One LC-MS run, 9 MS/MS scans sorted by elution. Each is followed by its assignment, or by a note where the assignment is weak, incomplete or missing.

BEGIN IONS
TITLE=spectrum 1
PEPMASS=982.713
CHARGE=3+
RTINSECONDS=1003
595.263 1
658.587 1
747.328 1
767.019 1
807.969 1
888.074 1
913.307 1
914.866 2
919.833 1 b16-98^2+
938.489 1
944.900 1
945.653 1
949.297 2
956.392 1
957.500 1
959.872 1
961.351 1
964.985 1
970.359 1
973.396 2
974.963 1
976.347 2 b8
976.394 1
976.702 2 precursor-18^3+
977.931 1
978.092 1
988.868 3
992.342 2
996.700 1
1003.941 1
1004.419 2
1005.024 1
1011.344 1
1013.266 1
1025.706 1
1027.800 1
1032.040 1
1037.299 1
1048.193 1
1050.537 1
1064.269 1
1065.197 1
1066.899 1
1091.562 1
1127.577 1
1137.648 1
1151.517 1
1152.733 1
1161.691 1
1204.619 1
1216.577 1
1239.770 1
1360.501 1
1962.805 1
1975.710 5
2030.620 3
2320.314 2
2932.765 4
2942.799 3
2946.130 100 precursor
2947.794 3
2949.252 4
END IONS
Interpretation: GRS(ph)TDEYSEADEEEEEEEGKPS(ph)RK, 0.15; alternatively GRSTDEY(ph)SEADEEEEEEEGKPS(ph)RK, 0.10; alternatively GRST(ph)DEYSEADEEEEEEEGKPS(ph)RK, 0.10; alternatively GRSTDEYS(ph)EADEEEEEEEGKPS(ph)RK, 0.05; alternatively something else, 0.60

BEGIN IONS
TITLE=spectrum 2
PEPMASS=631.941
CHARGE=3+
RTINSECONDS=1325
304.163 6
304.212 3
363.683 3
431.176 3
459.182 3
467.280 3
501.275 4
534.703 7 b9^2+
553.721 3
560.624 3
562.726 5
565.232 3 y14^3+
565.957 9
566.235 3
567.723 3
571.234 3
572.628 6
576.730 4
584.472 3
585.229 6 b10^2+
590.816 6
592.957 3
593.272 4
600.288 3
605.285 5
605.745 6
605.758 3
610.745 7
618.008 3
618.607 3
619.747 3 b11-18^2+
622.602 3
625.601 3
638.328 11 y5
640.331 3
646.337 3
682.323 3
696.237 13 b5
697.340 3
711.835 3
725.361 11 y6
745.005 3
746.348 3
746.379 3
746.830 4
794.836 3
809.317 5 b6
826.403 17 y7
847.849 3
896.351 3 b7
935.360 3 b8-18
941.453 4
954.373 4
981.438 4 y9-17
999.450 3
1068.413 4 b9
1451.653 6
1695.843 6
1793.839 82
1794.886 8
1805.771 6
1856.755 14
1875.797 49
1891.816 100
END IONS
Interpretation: SLY(ph)HDISGDTSGDYRK, 0.90
Modified residues: phosphorylation on Y3
Molecular formula: C77H117N22O32P
Monoisotopic mass: 1892.7942 Da
Backbone bonds with an ion: 7 of 15

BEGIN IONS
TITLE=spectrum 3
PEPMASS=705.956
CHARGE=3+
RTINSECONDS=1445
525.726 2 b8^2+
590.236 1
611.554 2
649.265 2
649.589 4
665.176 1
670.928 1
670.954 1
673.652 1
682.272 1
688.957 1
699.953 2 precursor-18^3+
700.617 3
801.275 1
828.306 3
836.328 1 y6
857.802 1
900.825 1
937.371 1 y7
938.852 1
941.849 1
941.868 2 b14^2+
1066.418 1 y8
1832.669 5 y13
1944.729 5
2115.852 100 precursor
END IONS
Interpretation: AVIHY(ph)RDDETMY(ph)VESK, 0.90
Modified residues: phosphorylation on Y5 and phosphorylation on Y12
Molecular formula: C85H132N22O35P2S
Monoisotopic mass: 2114.8421 Da
Backbone bonds with an ion: 5 of 15

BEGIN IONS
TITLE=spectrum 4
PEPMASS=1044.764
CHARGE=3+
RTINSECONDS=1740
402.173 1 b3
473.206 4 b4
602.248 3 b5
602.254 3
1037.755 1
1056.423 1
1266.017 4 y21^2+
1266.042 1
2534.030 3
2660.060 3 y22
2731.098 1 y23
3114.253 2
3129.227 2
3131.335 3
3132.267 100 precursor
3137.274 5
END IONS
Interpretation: (ac)-MEVAEPSS(ph)PTEEEEEEEEHSAEPRPR, 0.30; alternatively (ac)-MEVAEPSSPTEEEEEEEEHS(ph)AEPRPR, 0.15; alternatively (ac)-MEVAEPS(ph)SPTEEEEEEEEHSAEPRPR, 0.10; alternatively (ac)-MEVAEPSSPT(ph)EEEEEEEEHSAEPRPR, 0.05; alternatively something else, 0.40

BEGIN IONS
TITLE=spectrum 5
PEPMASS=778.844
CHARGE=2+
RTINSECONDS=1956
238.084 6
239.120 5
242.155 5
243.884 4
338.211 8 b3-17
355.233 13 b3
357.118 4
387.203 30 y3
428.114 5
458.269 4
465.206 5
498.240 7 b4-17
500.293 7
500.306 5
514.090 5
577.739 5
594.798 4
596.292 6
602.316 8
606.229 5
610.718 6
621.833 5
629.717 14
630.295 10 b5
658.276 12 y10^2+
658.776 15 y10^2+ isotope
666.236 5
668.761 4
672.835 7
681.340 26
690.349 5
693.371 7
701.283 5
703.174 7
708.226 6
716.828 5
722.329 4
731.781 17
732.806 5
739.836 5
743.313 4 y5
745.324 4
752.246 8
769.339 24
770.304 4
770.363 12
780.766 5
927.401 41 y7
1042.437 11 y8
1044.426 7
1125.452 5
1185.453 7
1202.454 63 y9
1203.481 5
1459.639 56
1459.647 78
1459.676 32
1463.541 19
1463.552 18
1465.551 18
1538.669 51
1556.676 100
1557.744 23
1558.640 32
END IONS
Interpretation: QLIC(cam)DPSY(ph)IPDR, 0.99
Modified residues: carbamidomethylation on C4 and phosphorylation on Y8
Molecular formula: C64H102N17O24PS
Monoisotopic mass: 1555.6742 Da
Backbone bonds with an ion: 6 of 11

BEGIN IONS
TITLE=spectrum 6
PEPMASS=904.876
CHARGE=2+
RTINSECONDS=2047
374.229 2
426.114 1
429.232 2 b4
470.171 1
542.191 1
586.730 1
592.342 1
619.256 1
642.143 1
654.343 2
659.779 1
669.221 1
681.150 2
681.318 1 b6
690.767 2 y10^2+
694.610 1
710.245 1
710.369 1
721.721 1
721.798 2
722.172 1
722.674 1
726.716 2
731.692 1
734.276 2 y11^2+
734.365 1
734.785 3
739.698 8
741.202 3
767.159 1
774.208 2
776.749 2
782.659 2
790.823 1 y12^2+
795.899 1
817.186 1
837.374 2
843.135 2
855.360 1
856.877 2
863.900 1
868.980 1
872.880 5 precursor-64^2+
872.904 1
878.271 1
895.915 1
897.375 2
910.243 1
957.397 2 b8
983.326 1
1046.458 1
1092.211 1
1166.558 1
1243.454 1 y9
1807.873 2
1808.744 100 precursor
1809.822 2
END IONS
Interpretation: DLISHDEM(ox)FSDIY(ph)K, 0.45; alternatively DLISHDEM(ox)FS(ph)DIYK, 0.40

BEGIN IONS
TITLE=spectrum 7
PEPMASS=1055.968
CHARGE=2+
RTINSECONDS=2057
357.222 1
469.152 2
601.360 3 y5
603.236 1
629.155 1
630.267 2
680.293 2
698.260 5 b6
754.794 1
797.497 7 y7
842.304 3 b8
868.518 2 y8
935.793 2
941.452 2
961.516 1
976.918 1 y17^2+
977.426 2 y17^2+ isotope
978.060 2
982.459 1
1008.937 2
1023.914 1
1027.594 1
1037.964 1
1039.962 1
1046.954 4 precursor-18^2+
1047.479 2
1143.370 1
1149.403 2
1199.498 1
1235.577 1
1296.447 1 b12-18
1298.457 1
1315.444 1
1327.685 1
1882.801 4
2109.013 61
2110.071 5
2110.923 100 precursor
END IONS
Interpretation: TGAPQY(ph)GSY(ph)GTAPVNLNIK, 0.70; alternatively TGAPQY(ph)GSYGT(ph)APVNLNIK, 0.15; alternatively something else, 0.15

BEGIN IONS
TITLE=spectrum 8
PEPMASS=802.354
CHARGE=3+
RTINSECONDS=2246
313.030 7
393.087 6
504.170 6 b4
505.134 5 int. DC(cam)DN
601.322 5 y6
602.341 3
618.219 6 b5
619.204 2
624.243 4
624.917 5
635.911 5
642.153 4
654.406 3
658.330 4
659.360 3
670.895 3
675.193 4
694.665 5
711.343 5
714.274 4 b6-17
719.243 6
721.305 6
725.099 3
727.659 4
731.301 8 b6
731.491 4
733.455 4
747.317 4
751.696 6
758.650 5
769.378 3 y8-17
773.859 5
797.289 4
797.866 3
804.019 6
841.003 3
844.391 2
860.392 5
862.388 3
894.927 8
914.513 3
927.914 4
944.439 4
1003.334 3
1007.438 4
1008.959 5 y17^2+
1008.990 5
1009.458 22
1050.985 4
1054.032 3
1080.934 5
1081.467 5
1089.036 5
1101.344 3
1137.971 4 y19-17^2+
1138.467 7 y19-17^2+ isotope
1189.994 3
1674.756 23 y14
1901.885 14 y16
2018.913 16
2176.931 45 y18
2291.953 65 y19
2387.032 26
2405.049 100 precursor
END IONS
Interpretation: IDC(cam)DNLEQY(ph)FIQQGGGPDKK, 0.90
Modified residues: carbamidomethylation on C3 and phosphorylation on Y9
Molecular formula: C100H154N27O38PS
Monoisotopic mass: 2404.0406 Da
Backbone bonds with an ion: 7 of 19

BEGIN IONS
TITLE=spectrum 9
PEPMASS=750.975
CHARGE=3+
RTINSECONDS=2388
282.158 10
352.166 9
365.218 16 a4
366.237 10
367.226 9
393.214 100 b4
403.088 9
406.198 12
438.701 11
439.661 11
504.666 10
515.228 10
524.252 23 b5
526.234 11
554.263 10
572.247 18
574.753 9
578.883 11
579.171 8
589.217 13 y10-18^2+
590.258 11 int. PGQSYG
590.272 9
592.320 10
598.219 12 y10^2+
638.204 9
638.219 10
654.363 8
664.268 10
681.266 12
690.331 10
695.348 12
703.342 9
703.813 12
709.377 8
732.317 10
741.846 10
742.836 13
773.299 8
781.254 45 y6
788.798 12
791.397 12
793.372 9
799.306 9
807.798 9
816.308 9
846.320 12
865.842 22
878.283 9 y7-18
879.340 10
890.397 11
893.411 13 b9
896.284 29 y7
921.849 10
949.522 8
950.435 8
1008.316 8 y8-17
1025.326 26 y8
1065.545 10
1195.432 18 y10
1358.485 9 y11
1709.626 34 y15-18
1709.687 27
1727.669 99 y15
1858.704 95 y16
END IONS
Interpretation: (pyro)-QPAIMPGQSYGLEDGSC(cam)SY(ph)K, 0.90
Modified residues: cyclisation to pyroglutamate on the N-terminus, carbamidomethylation on C17 and phosphorylation on Y19
Molecular formula: C93H140N23O36PS2
Monoisotopic mass: 2249.9010 Da
Backbone bonds with an ion: 7 of 19

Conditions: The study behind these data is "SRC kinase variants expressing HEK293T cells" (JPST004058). The sample was obtained from Homo sapiens. Sample details: strain: HEK293T; material: cell lysate; extract: TiO2 phosphopeptide enrichment. The proteins were cleaved with trypsin.